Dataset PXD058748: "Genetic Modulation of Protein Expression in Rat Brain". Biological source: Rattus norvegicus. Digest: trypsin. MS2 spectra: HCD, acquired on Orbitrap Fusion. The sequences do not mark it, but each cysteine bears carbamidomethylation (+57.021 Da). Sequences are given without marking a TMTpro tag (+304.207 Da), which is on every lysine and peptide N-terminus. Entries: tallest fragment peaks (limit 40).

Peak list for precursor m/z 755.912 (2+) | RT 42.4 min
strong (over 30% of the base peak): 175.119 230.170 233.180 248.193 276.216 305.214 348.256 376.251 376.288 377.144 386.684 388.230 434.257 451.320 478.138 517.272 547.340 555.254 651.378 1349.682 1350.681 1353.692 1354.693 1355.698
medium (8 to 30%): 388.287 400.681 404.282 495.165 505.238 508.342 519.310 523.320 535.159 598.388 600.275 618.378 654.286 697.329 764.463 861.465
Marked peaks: 175.119 -> y1 +R | 388.230 -> y3 +NV | 517.272 -> y4 +E | 376.251 -> b1 +A | 523.320 -> b2 +F | 651.378 -> b3 +Q | 764.463 -> b4 +L | 348.256 -> a1 | 305.214 -> tag ion
Likeliest peptide: AFQLTEENVR
Assignment confidence: confident, 99%
Runners-up: none
Backbone bonds with an ion: 7 of 9
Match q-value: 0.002
Protein match: Mitochondrial poly(A) polymerase (Mtpap, D3ZPN5)
Protein's organism: Rattus norvegicus